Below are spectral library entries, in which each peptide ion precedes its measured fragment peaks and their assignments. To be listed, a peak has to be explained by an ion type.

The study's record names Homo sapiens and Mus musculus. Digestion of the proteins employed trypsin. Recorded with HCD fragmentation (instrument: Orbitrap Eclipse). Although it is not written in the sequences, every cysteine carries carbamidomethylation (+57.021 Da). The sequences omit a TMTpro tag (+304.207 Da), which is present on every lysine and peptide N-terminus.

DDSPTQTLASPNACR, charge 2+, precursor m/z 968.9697
535.268 <100>[b2] 175.119 <54>[y1] 283.140 <45>[PNA internal] 1402.670 <45>[y13]
617.283 <33>[y5] 775.349 <33>[y7] 600.254 <32>[y5-NH3] 1517.704 <29>[y14]
406.186 <27>[y3] 989.480 <26>[y9] 1315.641 <25>[y12] 622.299 <23>[b3]
318.122 <23>[y2-NH3] 420.241 <22>[b1] 704.317 <22>[y6] 305.214 <21>[intact tag]
Posterior probability: 99%

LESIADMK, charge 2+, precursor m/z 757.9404
305.214 <100>[intact tag] 418.299 <71>[b1] 451.320 <64>[y1] 582.361 <62>[y2]
634.373 <51>[b3] 547.341 <42>[b2] 390.304 <41>[a1] 933.520 <37>[b6]
768.425 <29>[y4] 747.458 <28>[b4] 697.387 <24>[y3] 818.495 <23>[b5]
719.461 <15>[a4] 616.363 <13>[b3-H2O] 729.447 <12>[b4-H2O] 519.347 <10>[a2]
968.538 <8>[y6]
Posterior probability: 99%

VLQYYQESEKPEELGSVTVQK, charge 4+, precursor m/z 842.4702
645.426 <100>[b3] 579.379 <90>[y2] 451.320 <83>[y1] 808.489 <81>[b4]
136.076 <74>[Y immonium] 939.018 <59>[b10^2] 404.283 <55>[b1] 305.215 <50>[intact tag]
562.352 <45>[y2-NH3] 517.367 <44>[b2] 779.494 <36>[y4] 678.447 <31>[y3]
971.551 <30>[b5] 356.145 <30>[PEE internal] 227.103 <20>[PE internal] 376.288 <18>[a1]
649.384 <17>[SEK internal] 173.128 <16>[VT-CO internal] 1228.654 <13>[b7] 561.368 <11>[y2-H2O]
1099.610 <11>[b6] 292.129 <11>[QY internal] 1116.586 <10>[b13^2] 778.427 <10>[ESEK internal]
199.108 <10>[PE-CO internal] 1444.729 <10>[b9] 469.229 <9>[PEEL internal] 943.557 <8>[a5]
281.680 <8>[y2-NH3^2] 930.508 <8>[b10-NH3^2] 617.432 <7>[a3] 299.139 <7>[YY-CO internal]
201.123 <6>[VT internal] 258.108 <6>[QE internal] 242.150 <6>[LQ internal] 290.193 <5>[y2^2]
788.448 <5>[EKPE internal] 327.132 <5>[YY internal] 1022.618 <4>[y7] 762.468 <4>[y4-NH3]
1427.713 <4>[b9-NH3] 930.012 <4>[b10-H2O^2] 878.564 <4>[y5] 530.363 <4>[KP internal]
421.172 <4>[YQE internal] 613.283 <4>[PEELGS internal] 455.192 <4>[QYY internal] 183.113 <3>[VT-H2O internal]
1315.681 <3>[b8] 240.098 <3>[QE-H2O internal] 1052.061 <3>[b12^2]
Posterior probability: 99%

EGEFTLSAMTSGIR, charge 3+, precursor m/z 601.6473
620.321 <100>[b3] 822.413 <63>[y8] 120.081 <55>[F immonium] 767.389 <50>[b4]
664.345 <35>[y6] 850.425 <32>[b5-H2O] 735.381 <29>[y7] 533.304 <28>[y5]
868.436 <26>[b5] 175.119 <21>[y1] 434.257 <20>[b1] 491.279 <18>[b2]
592.326 <16>[a3] 739.394 <15>[a4] 432.257 <14>[y4] 935.497 <14>[y9]
231.113 <9>[FT-H2O internal] 305.215 <8>[intact tag] 345.225 <7>[y3] 804.403 <6>[y8-H2O]
840.441 <6>[a5] 158.092 <5>[y1-NH3] 415.230 <5>[y4-NH3] 516.276 <5>[y5-NH3]
328.198 <4>[y3-NH3] 183.113 <4>[LS-H2O internal] 406.262 <4>[a1] 201.123 <4>[LS internal]
271.176 <3>[y2-NH3] 646.335 <3>[y6-H2O] 1050.540 <3>[b7-H2O] 1036.543 <3>[y10]
187.071 <3>[GE internal] 249.123 <3>[FT internal] 917.486 <3>[y9-H2O] 233.095 <3>[MT internal]
159.076 <3>[SA internal] 473.268 <3>[b2-H2O] 246.108 <2>[TSG internal] 221.129 <2>[FT-CO internal]
228.098 <2>[TSG-H2O internal]
Posterior probability: 99%

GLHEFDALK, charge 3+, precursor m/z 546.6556
475.320 <100>[b2] 451.320 <42>[y1] 306.693 <42>[b3^2] 362.236 <28>[b1]
371.214 <27>[b4^2] 447.325 <22>[a2] 502.262 <19>[b6^2] 564.404 <15>[y2]
612.379 <14>[b3] 305.214 <13>[intact tag] 635.441 <12>[y3] 750.468 <9>[y4]
584.384 <7>[a3] 120.081 <7>[F immonium] 267.109 <5>[HE internal] 897.536 <5>[y5]
263.103 <4>[FD internal] 374.135 <3>[EFD-H2O internal] 741.421 <3>[b4] 1003.515 <3>[b6]
538.281 <3>[b7^2 13C] 444.749 <3>[b5^2] 529.204 <2>[HEFD internal] 493.257 <2>[b6-H2O^2]
537.781 <2>[b7^2] 249.098 <2>[HE-H2O internal] 251.150 <2>[LH internal] 239.114 <2>[HE-CO internal]
334.140 <2>[FDA internal] 235.108 <2>[FD-CO internal] 713.426 <1>[a4] 392.145 <1>[EFD internal]
1026.577 <1>[y6] 380.193 <1>[LHE internal] 362.209 <1>[b4-H2O^2] 334.241 <1>[a1]
Posterior probability: 99%

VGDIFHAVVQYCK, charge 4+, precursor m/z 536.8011
522.793 <100>[b7^2] 487.275 <98>[b6^2] 836.483 <84>[b5] 451.320 <70>[y1]
136.075 <47>[Y immonium] 576.331 <30>[b3] 611.351 <27>[y2] 572.328 <27>[b8^2]
689.415 <23>[b4] 305.214 <19>[intact tag] 621.862 <11>[b9^2] 120.080 <9>[F immonium]
774.415 <8>[y3] 808.489 <7>[a5] 306.179 <6>[y2^2] 404.283 <5>[b1]
356.172 <4>[FHA internal] 209.103 <4>[HA internal] 285.134 <3>[FH internal] 308.172 <3>[HAV internal]
226.164 <2>[y1^2] 594.324 <2>[y2-NH3] 661.418 <2>[a4] 685.890 <2>[b10^2]
461.305 <2>[b2] 171.112 <1>[AV internal]
Posterior probability: 99%